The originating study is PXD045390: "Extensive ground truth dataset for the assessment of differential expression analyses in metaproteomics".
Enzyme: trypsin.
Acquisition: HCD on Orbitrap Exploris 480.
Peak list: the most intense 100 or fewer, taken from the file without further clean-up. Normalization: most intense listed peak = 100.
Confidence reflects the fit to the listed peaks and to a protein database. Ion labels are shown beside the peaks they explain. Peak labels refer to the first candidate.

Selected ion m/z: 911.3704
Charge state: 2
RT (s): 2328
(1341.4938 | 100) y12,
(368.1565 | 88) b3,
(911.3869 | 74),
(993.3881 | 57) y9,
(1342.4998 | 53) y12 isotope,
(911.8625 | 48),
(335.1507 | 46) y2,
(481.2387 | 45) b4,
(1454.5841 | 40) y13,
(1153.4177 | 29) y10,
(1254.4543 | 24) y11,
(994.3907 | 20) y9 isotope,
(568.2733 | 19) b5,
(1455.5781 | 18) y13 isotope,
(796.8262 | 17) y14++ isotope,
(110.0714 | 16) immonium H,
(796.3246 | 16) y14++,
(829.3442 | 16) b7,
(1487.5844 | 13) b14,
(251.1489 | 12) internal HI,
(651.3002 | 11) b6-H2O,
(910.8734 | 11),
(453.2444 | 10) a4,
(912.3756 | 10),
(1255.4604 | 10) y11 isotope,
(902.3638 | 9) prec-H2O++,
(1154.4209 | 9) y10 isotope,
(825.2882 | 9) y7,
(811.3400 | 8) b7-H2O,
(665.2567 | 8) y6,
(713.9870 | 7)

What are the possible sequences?
* TEHISTC[Carbamidomethyl]PAC[Carbamidomethyl]GSADC[Carbamidomethyl]R | near certain, 99%

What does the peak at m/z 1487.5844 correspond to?
What appears at m/z 1487.5844 is b14, namely the first 14 residues (TEHISTCPACGSAD), charge 1+.

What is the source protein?
Class I SAM-dependent methyltransferase (RL0803, Q1ML57, Rhizobium johnstonii), residues 61 to 76.